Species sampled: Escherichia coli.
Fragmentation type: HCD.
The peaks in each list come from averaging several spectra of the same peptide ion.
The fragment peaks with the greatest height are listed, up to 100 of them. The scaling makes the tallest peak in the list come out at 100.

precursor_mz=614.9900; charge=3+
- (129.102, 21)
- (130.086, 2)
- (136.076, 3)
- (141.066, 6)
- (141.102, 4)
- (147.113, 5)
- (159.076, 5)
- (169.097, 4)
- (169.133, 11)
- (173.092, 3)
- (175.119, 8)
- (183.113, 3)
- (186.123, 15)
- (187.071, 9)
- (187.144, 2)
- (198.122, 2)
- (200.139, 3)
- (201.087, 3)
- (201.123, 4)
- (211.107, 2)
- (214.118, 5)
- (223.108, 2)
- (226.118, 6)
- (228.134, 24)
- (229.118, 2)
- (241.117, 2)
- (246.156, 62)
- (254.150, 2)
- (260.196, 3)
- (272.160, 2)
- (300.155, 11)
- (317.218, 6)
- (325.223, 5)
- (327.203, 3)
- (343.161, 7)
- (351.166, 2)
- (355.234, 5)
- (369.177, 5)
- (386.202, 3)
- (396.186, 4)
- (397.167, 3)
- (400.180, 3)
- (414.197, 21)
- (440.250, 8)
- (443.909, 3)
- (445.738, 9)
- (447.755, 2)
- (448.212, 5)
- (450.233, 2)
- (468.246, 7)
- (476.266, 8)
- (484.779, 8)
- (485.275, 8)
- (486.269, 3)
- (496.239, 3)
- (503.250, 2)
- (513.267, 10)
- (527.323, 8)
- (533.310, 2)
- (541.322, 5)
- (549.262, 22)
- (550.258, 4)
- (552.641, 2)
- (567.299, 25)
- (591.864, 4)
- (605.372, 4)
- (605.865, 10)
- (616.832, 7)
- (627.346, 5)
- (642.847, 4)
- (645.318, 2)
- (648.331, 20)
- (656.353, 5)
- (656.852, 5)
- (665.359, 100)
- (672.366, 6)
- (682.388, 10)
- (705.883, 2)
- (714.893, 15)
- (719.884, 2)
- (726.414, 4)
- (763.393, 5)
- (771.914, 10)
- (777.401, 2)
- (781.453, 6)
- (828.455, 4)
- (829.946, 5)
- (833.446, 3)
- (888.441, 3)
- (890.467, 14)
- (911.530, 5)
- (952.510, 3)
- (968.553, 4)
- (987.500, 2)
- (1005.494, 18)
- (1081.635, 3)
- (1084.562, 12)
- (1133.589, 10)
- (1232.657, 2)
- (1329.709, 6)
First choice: ADLNVPVKDGK(cm)VTSDAR
How sure: 99%
Modified residues: carboxymethylation on K11
Elemental formula: C77H131N23O29
Monoisotopic mass: 1841.9483 Da
Explained intensity: 30%
Organism: Escherichia coli
Order not fixed by the main ion series: A1-D2, P6-D9, G10-K11, S14-D15
Labelled peaks: y2 = 246.156; y5 = 549.262; b4 = 414.197; y6 = 648.331; b3 = 300.155; b5 = 513.267; b2 = 187.071; PVKD internal = 440.250; a5 = 485.275; y1 = 175.119; b9-17^2 = 468.246; DLN internal = 343.161; a2 = 159.076; PVK internal = 325.223; y4 = 448.212; y5 M+1 = 550.258; b4-18 = 396.186; b9 = 952.510; b5-17 = 496.239; LNV internal = 327.203; b4-17 = 397.167; a4 = 386.202; a3 = 272.160